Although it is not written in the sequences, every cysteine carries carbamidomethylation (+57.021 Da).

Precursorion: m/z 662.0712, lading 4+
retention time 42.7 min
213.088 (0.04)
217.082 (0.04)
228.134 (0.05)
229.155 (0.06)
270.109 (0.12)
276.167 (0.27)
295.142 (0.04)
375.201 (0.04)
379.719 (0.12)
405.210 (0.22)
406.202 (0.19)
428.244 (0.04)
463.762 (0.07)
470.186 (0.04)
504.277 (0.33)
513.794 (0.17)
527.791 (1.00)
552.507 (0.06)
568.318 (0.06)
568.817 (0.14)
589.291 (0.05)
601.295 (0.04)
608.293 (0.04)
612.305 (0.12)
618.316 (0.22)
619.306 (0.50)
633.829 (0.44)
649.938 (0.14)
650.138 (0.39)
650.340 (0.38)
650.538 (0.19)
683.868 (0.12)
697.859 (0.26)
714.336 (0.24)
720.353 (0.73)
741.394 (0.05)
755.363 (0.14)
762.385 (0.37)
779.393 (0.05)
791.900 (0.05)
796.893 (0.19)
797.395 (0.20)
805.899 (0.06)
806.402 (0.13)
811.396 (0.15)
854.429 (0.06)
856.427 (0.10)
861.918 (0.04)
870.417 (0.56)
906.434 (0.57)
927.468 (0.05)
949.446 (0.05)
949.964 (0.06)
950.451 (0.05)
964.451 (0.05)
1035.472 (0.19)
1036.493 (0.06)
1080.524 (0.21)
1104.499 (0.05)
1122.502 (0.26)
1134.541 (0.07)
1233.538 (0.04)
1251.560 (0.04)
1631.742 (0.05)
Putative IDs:
1. RRSSTVAPAQPDGAESEWTDVETR: 99%
Modifications: none
Molecular formula: C109H173N35O42
Share of listed intensity explained: 63%
From protein: Kinesin-like protein KIF23 (KIF23, Q02241)
Protein positions: 909-932
Neutral mass: 2644.256 Da
Annotated peaks:
276.167 y2 +TR
405.210 y3 +E
504.277 y4 +V
619.306 y5 +D
720.353 y6 +T
906.434 y7 +W
1035.472 y8 +E
1122.502 y9 +S
1251.560 y10 +E
379.719 b7^2+
428.244 b8^2+ +P
463.762 b9^2+ +A
527.791 b10^2+ +Q
633.829 b12^2+ +PD
697.859 b14^2+ +GA
762.385 b15^2+ +E
805.899 b16^2+ +S
870.417 b17^2+ +E
601.295 y5-18
1104.499 y9-18
1233.538 y10-18
741.394 b7-17
796.893 b16-18^2+
797.395 b16-17^2+
861.918 b17-17^2+
213.088 PD internal
217.082 ES internal
270.109 PDG internal
470.186 PDGAE internal

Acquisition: The sample derives from Homo sapiens. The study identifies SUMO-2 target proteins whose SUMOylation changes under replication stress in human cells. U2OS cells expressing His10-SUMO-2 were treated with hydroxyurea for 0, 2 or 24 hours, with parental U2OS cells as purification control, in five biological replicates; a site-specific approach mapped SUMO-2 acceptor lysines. Sample details: strain: U2OS; treatment: hydroxyurea; time: 24 h; extract: His10-SUMO-2 conjugate purification (denaturing). Digest: trypsin. The peptide ions were fragmented by HCD.